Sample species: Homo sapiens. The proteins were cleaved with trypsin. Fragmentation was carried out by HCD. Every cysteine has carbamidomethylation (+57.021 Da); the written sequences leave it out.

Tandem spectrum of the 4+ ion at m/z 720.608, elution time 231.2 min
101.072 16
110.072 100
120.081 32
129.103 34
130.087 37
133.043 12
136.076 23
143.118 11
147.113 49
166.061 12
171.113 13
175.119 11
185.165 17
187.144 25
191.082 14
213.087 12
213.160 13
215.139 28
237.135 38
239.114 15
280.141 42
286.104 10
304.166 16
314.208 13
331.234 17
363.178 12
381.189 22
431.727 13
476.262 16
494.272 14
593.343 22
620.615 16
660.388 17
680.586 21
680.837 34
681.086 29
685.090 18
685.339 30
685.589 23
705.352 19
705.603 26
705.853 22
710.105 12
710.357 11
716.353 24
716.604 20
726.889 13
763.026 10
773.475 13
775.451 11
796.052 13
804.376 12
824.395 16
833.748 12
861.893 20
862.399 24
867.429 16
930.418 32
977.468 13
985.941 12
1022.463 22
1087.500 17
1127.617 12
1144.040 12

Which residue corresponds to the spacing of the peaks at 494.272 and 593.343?
A difference of 99.071 is observed; it matches valine (V), residue mass 99.068.

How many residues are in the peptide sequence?
Residue count: 24.

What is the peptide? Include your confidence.
[Carbamyl]-VHTIVISVQHDEEVCLDEMRDALK, 0.99

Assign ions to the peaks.
m/z 101.072: imm Q
m/z 110.072: imm H
m/z 129.103: y1-H2O
m/z 130.087: y1-NH3
m/z 133.043: imm C(cam)
m/z 147.113: y1
m/z 185.165: int(IV-CO)
m/z 187.144: int(TI-CO)
m/z 213.160: int(IV)
m/z 215.139: int(TI)
m/z 239.114: int(HT)
m/z 280.141: b2
m/z 314.208: y3-NH3
m/z 331.234: y3
m/z 363.178: b3-H2O
m/z 381.189: b3
m/z 431.727: y7++
m/z 476.262: b4-H2O
m/z 494.272: b4
m/z 593.343: b5
m/z 620.615: y15+++
m/z 685.090: y23++++
m/z 685.339: y23++++ isotope
m/z 685.589: y23++++ 2nd isotope
m/z 763.026: y19+++
m/z 775.451: b7-H2O
m/z 796.052: y20+++
m/z 804.376: y13++
m/z 833.748: y21+++
m/z 861.893: y14++
m/z 862.399: y14++ isotope
m/z 867.429: y22+++
m/z 930.418: y15++
m/z 977.468: y8
m/z 985.941: y16-NH3++
m/z 1087.500: y18++
m/z 1144.040: y19++